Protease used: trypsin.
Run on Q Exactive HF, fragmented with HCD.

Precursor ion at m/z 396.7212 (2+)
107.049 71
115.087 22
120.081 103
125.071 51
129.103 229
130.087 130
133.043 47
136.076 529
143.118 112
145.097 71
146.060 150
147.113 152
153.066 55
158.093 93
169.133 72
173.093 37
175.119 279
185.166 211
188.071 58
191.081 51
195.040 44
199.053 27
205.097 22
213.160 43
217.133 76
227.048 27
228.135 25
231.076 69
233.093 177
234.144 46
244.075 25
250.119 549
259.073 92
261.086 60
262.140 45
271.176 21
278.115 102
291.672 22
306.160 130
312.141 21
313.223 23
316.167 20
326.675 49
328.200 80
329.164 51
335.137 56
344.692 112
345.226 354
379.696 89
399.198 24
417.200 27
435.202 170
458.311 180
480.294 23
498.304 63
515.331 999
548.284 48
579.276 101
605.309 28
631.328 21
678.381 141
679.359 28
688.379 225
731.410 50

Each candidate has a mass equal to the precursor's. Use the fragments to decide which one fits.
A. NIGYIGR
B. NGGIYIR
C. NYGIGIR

C, that is, NYGIGIR.

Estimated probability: 99%
Peak annotations:
- imm. Y, 136.076
- y1-NH3, 158.093
- y1, 175.119
- int(GIG), 228.135
- a2, 250.119
- b2-NH3, 261.086
- y2-NH3, 271.176
- b2, 278.115
- y3-NH3, 328.200
- b3, 335.137
- y3, 345.226
- y4, 458.311
- y5-NH3, 498.304
- y5, 515.331